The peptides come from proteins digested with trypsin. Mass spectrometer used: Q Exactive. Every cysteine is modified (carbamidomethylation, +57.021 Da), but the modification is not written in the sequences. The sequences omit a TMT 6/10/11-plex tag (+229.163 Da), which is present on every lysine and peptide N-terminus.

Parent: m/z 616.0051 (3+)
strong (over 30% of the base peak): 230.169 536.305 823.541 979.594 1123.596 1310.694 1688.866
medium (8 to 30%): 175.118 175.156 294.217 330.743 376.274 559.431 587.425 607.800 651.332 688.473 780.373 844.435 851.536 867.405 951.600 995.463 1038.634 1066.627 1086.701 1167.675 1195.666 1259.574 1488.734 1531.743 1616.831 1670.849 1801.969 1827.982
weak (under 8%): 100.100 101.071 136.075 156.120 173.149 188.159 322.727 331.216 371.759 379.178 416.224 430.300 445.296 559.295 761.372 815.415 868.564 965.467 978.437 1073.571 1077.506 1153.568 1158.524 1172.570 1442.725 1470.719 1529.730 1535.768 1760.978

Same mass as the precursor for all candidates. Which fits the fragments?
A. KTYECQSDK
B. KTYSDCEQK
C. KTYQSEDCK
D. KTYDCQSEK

Choose C, KTYQSEDCK.

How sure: 0.99
Assigned peaks:
101.071 → immonium Q
136.075 → immonium Y
230.169 → cleaved tag
294.217 → b1++
376.274 → y1
536.305 → y2
559.431 → a1
587.425 → b1
651.332 → y3
688.473 → b2
780.373 → y4
823.541 → a3
851.536 → b3
867.405 → y5
951.600 → a4
978.437 → y6-NH3
979.594 → b4
995.463 → y6
1038.634 → a5
1066.627 → b5
1158.524 → y7
1167.675 → a6
1195.666 → b6
1259.574 → y8
1310.694 → b7
1442.725 → a8
1470.719 → b8